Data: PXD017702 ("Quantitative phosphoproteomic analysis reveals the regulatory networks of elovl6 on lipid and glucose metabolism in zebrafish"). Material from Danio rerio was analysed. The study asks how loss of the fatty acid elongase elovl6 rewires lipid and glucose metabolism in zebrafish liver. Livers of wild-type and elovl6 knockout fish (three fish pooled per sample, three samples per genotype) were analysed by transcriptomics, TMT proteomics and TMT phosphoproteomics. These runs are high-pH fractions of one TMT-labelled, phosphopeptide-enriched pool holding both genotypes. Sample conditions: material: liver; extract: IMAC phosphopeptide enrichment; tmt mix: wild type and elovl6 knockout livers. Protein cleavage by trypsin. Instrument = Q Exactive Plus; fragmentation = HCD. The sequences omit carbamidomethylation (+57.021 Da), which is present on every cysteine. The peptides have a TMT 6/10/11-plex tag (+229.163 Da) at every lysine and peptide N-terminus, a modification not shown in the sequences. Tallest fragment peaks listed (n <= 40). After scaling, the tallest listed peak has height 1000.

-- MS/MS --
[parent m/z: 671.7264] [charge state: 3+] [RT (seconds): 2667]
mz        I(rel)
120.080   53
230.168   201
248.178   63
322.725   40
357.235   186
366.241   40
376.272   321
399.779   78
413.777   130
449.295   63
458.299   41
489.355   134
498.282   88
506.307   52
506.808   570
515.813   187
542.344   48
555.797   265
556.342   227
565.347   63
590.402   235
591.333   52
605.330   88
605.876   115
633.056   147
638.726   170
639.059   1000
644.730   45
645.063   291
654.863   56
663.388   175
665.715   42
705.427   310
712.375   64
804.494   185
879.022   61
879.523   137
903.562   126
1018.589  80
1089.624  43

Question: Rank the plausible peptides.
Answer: KGS[Phospho]LADVVDTLK
Match probability: 0.99

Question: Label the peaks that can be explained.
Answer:
mz,ion
376.27,y1
489.36,y2
590.40,y3
705.43,y4
804.49,y5
903.56,y6
1018.59,y7
1089.62,y8
322.73,b2 2+
498.28,b5 2+
555.80,b6 2+
605.33,b7 2+
654.86,b8 2+
712.38,b9 2+
357.24,b3-H3PO4 2+
413.78,b4-H3PO4 2+
449.30,b5-H3PO4 2+
506.81,b6-H3PO4 2+
556.34,b7-H3PO4 2+
605.88,b8-H3PO4 2+
663.39,b9-H3PO4 2+
639.06,precursor-H3PO4 3+
665.72,precursor-H2O 3+
230.17,whole tag

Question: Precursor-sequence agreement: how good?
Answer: The calculated value is m/z 671.7249, and the resulting error is +2.3 ppm.

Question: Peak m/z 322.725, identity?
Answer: That's b2 2+ at m/z 322.725, in other words the first 2 residues (KG), charge 2+.

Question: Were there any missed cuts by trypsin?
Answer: Cleavage did not occur after K1; the total is 1.